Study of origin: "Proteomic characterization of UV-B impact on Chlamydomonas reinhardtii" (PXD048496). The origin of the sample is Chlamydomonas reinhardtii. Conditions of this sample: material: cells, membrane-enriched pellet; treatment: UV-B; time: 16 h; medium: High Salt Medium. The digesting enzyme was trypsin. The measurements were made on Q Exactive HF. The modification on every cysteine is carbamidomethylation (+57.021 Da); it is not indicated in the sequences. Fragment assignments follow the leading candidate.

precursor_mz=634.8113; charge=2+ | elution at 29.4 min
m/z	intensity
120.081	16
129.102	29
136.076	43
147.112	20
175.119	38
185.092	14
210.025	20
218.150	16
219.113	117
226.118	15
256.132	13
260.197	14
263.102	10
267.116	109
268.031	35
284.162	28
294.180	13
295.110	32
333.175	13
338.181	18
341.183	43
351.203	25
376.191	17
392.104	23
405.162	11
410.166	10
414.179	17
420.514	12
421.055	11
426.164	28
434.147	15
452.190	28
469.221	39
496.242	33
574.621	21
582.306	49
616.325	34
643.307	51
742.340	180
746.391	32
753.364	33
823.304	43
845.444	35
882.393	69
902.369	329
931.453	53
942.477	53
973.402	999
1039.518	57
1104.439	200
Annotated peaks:
120.08	imm F
129.10	y1-H2O
136.08	imm Y
147.11	y1
185.09	a2
218.15	y2
333.18	y3
410.17	b4-H2O
496.24	y4
643.31	y5
1039.52	y9-NH3
First choice: DPQSVVFYDAK (confidence 90%)
Monoisotopic mass: 1267.6085 Da
Bonds covered: 5 of 10
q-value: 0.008
From protein: Cytochrome c biogenesis protein CCS1, chloroplastic (CCS1, Q8GTZ9)
Species: Chlamydomonas reinhardtii
Residues whose order the peaks leave open: D1-V6
Probable co-eluting peptide: YMACCLMYR (2+), giving y1 175.12, b2 295.11, y2 338.18, y3 469.22, y4 582.31, y5 742.34, y6 902.37, y7 973.40, y8 1104.44